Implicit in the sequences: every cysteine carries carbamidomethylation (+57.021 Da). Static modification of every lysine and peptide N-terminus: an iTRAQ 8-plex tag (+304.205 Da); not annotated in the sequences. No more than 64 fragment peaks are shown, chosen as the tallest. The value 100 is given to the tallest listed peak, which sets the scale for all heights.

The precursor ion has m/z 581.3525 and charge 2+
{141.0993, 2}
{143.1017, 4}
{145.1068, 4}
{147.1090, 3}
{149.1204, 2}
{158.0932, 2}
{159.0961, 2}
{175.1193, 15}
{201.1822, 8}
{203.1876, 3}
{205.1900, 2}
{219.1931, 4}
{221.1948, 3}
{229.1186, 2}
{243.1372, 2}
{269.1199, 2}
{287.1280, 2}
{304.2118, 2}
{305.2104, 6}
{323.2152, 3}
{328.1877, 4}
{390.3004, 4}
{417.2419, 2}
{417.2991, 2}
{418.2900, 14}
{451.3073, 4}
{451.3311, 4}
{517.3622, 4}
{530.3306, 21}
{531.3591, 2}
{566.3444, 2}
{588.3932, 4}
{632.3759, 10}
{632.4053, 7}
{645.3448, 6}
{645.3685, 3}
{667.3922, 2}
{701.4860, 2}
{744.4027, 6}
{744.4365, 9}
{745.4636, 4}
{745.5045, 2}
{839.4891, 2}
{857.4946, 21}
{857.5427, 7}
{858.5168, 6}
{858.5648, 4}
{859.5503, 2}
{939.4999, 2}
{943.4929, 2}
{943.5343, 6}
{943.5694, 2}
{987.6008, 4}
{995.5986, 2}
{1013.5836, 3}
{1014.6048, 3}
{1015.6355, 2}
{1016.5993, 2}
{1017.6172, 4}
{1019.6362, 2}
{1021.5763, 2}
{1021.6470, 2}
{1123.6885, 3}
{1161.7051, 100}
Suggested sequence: LVDLLER
Confidence: 0.65
Other candidates: LVDIIER 0.35
Neutral mass: 1160.690 Da
Marked peaks (best match): 175.1193 is y1; 417.2419 is y3; 530.3306 is y4; 645.3448 is y5; 744.4365 is y6; 418.2900 is b1; 517.3622 is b2; 745.4636 is b4; 858.5648 is b5; 987.6008 is b6; 158.0932 is y1-NH3; 390.3004 is a1; 1161.7051 is precursor; 328.1877 is internal VDL; 305.2104 is cleaved tag

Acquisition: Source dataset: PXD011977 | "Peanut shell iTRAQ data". Biological source: Arachis hypogaea. Conditions of this sample: run type: fraction series; material: shell; extract: high-pH reversed-phase peptide fraction; itraq channels: mixed treatment conditions. Protease for the digest: trypsin. These spectra were measured on TripleTOF 5600.